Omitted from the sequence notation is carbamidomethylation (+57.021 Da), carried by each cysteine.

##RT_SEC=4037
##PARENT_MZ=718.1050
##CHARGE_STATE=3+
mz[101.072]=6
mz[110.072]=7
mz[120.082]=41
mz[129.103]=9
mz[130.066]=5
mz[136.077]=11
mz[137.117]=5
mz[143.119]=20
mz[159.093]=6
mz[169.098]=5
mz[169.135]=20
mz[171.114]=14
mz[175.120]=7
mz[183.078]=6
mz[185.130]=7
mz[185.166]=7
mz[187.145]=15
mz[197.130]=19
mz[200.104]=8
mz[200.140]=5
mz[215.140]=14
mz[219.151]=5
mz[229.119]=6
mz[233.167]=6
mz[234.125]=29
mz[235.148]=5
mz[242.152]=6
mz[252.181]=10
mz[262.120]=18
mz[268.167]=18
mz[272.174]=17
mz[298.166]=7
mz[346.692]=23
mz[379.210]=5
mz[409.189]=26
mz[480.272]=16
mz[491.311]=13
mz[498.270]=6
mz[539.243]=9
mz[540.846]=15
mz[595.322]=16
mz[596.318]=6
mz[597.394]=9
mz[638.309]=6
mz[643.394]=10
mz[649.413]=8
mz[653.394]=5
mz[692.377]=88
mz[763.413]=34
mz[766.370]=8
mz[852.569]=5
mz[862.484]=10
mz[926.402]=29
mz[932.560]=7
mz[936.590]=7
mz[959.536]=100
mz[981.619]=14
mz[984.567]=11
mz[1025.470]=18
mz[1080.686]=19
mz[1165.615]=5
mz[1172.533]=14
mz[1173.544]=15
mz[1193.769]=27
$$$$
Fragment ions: 175.120 y1, 272.174 y2, 498.270 y4, 595.322 y5, 298.166 y5++, 692.377 y6, 346.692 y6++, 763.413 y7, 862.484 y8, 959.536 y9, 480.272 y9++, 129.103 b2++, 852.569 b8, 981.619 b9, 491.311 b9++, 1080.686 b10, 540.846 b10++, 1193.769 b11, 597.394 b11++, 932.560 b18-NH3++, 143.119 AV-CO internal, 169.098 AP internal, 169.135 PV-CO internal, 171.114 AV internal, 185.130 AL internal, 197.130 PV internal, 200.104 QA internal, 200.140 KA internal, 229.119 EV internal, 242.152 LQ internal, 268.167 PVA internal, 101.072 immonium Q
Candidate peptides:
1. KKAVLQALEVLPVAPPPEPR, 99%
Chemical formula: C100H170N26O26
Calculated monoisotopic mass: 2151.2780 Da
Intensity explained: 61%
Cleavages seen: 12 of 19
Protein: ATPase family AAA domain-containing protein 2 (ATAD2, Q6PL18)
Organism: Homo sapiens
Observed mass: 2151.293 Da

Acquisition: The sample was prepared from Homo sapiens. Sample details: extract: whole proteome; method: triplex SILAC (light/medium/heavy), basic reversed-phase fractionation, Q Exactive; silac mix: light DMSO, medium lenalidomide 1 uM, heavy lenalidomide 10 uM; fraction: 21. The enzyme used for digestion was trypsin. Fragmentation by HCD.